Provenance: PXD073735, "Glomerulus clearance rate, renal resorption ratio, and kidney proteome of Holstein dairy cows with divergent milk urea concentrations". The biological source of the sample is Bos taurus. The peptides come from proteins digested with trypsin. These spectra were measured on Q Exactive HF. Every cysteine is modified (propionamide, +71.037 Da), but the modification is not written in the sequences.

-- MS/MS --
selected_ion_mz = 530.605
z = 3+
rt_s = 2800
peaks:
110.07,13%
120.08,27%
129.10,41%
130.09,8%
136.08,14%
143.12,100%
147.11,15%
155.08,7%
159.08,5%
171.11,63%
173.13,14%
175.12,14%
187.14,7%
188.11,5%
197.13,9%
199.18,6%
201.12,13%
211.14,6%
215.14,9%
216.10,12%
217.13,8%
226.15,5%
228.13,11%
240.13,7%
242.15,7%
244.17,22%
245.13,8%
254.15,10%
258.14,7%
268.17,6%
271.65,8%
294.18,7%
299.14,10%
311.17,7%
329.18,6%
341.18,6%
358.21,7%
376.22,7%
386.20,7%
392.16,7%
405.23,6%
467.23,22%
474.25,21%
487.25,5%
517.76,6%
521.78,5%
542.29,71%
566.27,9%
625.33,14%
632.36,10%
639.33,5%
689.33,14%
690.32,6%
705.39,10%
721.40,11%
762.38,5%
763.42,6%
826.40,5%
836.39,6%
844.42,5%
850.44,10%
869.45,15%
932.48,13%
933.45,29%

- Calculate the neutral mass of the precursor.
  Using (m/z − 1.00728) × 3, the mass is 1588.793 Da.

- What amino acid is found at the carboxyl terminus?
  The residue is lysine (K).

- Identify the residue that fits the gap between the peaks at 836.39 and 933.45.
  Spacing 97.06 -> proline (P), residue mass 97.05.

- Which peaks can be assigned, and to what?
  147.11 y1, 244.17 y2, 358.21 y3, 542.29 y5, 271.65 y5²⁺, 689.33 y6, 836.39 y7, 933.45 y8, 467.23 y8²⁺, 517.76 y9²⁺, 171.11 b2, 242.15 b3, 329.18 b4, 129.10 y1-H2O, 130.09 y1-NH3, 226.15 y2-H2O, 341.18 y3-NH3, 625.33 y6-CH4SO, 869.45 y8-CH4SO, 311.17 b4-H2O, 143.12 a2, 159.08 int. AS, 173.13 int. SL-CO, 188.11 int. NT-CO, 201.12 int. SL, 216.10 int. NT, 217.13 int. PF-CO, 228.13 int. LN, 240.13 int. VAS-H2O, 245.13 int. PF, 258.14 int. VAS, 299.14 int. PSN, 386.20 int. ASLN, 392.16 int. PFM(ox), 120.08 Imm-F

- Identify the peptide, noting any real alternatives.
  #1 AVASLNTPFM(ox)PSNPK, probability 0.99

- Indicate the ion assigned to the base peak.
  At m/z 143.12: a2, corresponding to the first 2 residues (AV), charge 1+, minus CO.

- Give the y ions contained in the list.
  y1, y2, y3, y5, y6, y7, y8 and y9.

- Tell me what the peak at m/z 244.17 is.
  Assignment for m/z 244.17: y2, i.e. the last 2 residues (PK), charge 1+.